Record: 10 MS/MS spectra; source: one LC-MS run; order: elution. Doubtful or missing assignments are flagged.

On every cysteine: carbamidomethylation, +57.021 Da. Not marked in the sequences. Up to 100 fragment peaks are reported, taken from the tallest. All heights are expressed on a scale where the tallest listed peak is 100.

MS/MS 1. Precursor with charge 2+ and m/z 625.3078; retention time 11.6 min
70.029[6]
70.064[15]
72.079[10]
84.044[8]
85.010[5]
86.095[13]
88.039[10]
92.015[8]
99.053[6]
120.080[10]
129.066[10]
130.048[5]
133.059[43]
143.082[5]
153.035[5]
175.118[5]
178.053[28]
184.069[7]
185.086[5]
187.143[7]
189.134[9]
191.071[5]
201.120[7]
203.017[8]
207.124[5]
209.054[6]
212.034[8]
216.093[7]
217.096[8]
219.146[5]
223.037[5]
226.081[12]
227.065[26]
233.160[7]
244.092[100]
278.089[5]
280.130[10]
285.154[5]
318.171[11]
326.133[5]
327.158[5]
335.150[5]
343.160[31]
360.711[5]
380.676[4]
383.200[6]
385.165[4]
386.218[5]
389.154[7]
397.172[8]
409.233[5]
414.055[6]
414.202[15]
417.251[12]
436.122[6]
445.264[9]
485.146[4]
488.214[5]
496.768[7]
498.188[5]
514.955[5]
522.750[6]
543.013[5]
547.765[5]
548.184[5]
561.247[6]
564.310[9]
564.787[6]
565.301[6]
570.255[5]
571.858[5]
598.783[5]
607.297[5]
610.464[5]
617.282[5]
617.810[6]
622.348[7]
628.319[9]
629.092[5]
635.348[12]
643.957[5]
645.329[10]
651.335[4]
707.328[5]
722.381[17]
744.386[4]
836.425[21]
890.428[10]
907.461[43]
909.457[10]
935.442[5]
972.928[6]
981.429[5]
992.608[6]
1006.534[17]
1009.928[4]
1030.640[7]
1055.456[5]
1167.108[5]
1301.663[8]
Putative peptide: DQVANSAFVE[Methyl]R, 55%; DQVANSAFVER[Methyl], 35%
The doubt is over which residue is modified.
Peaks accounted for for the leading candidate: 244.092 (b2), 907.461 (y8), 343.160 (b3), 227.065 (b2-NH3), 836.425 (y7), 722.381 (y6), 1006.534 (y9), 414.202 (b4), 417.251 (y3), 226.081 (b2-H2O), 635.348 (y5), 318.171 (y2), 72.079 (V immonium), 88.039 (a1), 890.428 (y8-NH3), 120.080 (F immonium), 564.310 (y4), 84.044 (Q-NH3 immonium), 397.172 (b4-NH3), 285.154 (internal VAN), 326.133 (b3-NH3), 175.118 (y1)

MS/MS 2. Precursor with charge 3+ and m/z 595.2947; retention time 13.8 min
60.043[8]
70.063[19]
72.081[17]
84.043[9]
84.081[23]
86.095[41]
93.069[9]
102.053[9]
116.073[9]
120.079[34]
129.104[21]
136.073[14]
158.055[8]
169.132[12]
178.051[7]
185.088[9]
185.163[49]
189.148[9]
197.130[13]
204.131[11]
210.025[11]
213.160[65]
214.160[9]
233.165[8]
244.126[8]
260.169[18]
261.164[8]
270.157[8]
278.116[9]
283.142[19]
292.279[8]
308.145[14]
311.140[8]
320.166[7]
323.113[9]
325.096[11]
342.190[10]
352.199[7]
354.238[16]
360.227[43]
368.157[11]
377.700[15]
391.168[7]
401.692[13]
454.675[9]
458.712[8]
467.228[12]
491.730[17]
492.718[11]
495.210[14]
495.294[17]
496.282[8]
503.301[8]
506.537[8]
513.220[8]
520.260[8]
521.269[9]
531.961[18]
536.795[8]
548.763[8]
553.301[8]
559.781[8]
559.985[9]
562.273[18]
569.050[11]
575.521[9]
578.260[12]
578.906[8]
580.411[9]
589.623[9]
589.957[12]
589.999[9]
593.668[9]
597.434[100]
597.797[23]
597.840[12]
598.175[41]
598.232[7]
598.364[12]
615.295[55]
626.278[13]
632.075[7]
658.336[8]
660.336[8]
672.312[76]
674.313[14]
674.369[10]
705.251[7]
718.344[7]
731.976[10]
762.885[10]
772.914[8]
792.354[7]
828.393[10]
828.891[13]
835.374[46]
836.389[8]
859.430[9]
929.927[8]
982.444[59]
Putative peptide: unknown

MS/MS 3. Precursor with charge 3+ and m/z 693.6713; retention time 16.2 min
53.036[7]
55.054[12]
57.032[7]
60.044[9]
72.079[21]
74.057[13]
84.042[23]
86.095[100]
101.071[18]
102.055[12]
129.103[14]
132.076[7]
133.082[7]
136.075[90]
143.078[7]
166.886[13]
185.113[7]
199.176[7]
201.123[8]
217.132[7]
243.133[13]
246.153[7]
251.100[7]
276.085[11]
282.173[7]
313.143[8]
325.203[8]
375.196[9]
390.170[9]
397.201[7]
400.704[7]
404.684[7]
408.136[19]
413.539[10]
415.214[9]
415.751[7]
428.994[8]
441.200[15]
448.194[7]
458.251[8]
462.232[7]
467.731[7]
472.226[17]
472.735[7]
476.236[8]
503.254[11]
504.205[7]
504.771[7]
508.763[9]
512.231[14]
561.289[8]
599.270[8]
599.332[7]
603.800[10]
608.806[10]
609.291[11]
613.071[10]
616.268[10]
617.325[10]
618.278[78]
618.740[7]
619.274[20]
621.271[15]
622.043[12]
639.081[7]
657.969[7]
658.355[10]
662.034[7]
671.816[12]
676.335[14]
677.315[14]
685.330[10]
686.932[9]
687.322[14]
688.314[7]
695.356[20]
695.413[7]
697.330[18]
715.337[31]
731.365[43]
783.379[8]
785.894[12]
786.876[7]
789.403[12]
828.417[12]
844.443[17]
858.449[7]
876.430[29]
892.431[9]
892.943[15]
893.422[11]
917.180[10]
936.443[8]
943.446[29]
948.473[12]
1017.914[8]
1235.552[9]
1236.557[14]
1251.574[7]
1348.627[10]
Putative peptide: none found

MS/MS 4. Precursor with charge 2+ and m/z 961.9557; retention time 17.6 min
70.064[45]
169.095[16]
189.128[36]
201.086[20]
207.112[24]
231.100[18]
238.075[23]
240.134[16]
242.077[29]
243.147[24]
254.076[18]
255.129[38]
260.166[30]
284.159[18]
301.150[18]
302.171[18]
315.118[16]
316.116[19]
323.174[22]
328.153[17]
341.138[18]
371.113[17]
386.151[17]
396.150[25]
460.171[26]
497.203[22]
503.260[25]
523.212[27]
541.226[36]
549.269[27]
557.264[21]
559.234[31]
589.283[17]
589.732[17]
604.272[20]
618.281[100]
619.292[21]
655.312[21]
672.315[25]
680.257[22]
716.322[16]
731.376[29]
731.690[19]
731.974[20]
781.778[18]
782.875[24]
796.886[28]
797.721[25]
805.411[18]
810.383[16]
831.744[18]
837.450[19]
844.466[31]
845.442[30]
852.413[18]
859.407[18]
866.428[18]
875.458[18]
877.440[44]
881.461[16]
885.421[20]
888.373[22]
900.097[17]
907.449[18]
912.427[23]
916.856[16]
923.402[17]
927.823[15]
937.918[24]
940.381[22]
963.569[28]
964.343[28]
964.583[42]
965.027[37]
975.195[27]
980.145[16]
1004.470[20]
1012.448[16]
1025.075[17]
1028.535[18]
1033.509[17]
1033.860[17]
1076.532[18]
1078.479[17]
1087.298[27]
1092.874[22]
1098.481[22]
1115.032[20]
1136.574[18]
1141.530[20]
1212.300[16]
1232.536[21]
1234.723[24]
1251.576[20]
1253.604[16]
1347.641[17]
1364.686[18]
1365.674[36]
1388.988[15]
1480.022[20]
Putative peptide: no reliable match

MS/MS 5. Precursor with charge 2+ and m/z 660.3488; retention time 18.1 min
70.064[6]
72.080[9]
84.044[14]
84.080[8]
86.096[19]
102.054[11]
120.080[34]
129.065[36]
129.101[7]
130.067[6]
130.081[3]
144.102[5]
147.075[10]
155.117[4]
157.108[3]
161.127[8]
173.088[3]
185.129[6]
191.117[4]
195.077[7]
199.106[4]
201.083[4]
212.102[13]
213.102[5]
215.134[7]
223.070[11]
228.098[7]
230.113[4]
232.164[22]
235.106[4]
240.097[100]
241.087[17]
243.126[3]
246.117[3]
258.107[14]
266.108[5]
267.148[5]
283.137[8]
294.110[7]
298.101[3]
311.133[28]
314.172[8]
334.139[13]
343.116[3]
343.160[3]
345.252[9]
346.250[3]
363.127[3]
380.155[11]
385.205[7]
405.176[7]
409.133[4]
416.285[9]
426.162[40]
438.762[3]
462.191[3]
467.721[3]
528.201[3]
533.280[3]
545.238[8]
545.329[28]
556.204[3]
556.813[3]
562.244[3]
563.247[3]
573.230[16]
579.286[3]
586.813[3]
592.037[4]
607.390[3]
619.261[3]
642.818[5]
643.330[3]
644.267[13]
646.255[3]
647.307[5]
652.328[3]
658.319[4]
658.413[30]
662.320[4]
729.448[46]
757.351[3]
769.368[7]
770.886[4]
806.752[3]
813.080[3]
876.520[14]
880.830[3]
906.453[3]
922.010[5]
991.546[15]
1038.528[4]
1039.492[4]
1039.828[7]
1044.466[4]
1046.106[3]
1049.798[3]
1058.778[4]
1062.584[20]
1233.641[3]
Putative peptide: unidentified

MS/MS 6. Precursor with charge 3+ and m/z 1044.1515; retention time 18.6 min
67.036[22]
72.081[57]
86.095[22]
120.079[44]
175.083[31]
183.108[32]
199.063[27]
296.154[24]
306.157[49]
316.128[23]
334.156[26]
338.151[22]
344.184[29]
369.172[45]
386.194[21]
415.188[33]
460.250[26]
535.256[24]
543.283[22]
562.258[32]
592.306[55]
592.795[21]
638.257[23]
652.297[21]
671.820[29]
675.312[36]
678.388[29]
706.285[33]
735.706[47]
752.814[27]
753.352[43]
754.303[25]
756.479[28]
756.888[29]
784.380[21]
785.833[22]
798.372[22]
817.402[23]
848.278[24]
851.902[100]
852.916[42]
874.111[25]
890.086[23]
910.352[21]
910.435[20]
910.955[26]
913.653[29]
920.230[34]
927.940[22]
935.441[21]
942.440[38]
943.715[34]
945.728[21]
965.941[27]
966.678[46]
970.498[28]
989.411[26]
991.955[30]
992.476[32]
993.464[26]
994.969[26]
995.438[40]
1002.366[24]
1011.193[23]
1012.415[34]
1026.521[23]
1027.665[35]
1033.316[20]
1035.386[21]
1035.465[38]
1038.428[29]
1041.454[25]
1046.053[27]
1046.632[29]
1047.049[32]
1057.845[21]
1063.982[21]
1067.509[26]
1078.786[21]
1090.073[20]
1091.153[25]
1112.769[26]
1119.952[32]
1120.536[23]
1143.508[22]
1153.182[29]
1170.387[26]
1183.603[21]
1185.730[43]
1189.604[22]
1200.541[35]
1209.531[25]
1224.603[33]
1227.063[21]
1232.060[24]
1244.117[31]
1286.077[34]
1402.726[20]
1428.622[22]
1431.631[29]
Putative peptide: no peptide assigned

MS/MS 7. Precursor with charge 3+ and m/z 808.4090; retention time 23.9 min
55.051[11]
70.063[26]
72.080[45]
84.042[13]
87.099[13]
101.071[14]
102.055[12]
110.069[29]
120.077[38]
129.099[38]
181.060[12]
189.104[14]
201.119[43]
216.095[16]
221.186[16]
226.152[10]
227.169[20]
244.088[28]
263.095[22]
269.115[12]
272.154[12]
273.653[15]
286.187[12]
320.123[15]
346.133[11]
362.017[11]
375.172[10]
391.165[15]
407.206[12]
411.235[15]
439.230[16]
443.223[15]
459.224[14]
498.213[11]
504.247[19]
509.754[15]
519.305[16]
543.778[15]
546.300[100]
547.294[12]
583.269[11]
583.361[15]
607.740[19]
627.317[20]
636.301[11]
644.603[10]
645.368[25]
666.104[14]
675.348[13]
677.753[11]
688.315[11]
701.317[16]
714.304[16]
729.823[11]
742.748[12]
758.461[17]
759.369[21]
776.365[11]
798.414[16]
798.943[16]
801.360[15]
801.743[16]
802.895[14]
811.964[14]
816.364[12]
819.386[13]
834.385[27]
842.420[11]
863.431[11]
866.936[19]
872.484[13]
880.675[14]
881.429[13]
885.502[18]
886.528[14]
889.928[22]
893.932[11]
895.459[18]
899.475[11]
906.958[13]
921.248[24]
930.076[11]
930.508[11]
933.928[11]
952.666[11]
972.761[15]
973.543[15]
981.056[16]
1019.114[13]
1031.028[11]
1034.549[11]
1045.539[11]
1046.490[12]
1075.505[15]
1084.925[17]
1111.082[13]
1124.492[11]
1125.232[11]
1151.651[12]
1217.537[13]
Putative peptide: FDGALNVDLTEFQTNLVPYPR[Methyl], 40%
Peaks accounted for: 546.300 (y4), 72.080 (V immonium), 70.063 (P immonium), 645.368 (y5), 504.247 (b5), 758.461 (y6), 320.123 (b3), 973.543 (y8), 391.165 (b4), 273.653 (y4++), 101.071 (Q immonium), 872.484 (y7), 102.055 (E immonium), 286.187 (y2)

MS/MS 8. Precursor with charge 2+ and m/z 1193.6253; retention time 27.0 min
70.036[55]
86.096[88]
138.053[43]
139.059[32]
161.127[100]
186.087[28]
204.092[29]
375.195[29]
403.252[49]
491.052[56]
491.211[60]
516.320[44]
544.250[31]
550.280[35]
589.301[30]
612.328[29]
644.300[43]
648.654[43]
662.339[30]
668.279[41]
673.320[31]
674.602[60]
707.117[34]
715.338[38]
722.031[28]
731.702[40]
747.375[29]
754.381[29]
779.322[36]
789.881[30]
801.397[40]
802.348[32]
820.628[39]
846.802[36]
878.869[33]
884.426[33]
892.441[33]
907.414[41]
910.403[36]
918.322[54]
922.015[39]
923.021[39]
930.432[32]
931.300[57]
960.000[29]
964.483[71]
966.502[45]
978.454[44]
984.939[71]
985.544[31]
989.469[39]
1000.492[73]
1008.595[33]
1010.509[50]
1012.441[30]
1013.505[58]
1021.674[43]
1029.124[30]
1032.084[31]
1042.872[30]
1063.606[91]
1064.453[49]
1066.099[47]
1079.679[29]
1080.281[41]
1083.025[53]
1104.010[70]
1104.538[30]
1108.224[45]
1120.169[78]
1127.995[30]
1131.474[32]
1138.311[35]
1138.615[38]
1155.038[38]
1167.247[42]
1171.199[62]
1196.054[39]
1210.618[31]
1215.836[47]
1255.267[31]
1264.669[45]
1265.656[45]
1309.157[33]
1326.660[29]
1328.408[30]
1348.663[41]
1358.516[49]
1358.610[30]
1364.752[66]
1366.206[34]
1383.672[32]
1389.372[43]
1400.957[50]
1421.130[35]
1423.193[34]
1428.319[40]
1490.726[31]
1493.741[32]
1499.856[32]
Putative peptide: not identified

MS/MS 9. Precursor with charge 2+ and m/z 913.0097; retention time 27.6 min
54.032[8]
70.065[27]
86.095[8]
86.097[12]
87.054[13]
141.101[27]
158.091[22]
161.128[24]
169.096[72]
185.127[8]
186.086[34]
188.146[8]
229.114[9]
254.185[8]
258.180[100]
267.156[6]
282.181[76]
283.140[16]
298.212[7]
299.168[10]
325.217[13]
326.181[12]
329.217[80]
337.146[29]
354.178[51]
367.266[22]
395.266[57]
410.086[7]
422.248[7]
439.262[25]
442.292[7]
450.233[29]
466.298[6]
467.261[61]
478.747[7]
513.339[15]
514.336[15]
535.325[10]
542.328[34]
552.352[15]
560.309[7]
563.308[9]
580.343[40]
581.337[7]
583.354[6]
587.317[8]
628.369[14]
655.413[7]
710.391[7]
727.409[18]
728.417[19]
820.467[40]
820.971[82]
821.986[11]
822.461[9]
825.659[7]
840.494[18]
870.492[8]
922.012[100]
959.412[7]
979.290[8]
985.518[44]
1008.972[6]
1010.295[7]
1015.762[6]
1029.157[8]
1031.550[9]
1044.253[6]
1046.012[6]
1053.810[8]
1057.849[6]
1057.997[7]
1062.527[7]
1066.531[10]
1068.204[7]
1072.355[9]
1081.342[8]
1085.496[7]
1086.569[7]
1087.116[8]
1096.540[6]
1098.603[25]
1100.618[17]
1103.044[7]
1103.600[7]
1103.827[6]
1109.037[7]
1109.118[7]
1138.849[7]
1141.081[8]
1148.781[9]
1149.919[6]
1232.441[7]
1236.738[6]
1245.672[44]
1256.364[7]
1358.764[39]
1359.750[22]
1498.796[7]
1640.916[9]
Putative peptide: no peptide assigned

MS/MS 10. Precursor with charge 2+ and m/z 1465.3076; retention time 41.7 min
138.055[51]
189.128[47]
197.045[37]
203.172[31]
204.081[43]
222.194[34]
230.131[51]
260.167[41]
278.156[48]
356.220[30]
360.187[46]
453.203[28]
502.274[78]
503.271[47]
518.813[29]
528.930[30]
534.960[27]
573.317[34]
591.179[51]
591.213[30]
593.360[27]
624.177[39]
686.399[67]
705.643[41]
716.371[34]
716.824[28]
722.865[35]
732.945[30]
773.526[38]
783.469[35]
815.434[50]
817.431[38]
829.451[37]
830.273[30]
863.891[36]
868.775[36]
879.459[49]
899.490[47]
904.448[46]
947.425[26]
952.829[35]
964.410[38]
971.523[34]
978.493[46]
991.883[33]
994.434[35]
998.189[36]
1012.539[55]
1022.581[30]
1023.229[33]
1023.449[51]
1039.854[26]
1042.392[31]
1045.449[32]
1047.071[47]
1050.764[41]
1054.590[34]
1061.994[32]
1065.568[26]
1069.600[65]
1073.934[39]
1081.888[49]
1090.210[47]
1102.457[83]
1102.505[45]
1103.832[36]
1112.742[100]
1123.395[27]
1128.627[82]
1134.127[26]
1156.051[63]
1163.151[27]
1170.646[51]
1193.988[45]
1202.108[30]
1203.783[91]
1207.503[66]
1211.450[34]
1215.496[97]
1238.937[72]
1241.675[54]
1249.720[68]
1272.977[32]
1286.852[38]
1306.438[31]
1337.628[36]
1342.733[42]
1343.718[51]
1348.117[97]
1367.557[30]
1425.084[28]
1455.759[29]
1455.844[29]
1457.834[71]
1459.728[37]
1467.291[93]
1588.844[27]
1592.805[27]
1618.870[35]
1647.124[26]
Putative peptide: VGAGAPVYLAAVLEYLTAEILELAGNAAR[Methyl], 35%
Peaks accounted for: 502.274 (y5), 686.399 (y7), 1069.600 (b12), 1241.675 (y12), 1170.646 (y11), 815.434 (y8), 899.490 (b10), 1342.733 (y13), 260.167 (y2), 1618.870 (y15), 971.523 (y18-H2O++), 573.317 (y6), 1455.844 (y14)

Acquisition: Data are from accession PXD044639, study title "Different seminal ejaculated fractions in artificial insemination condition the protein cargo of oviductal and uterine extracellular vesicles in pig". This sample is of Sus scrofa domesticus origin. Sample conditions: strain: Large White x Landrace crossbred sows; time: day 6 after onset of estrus or insemination; method: Agilent 6550 Q-TOF, reversed-phase C18, positive ESI, auto MS/MS. Protease: trypsin. Fragmentation used: CID.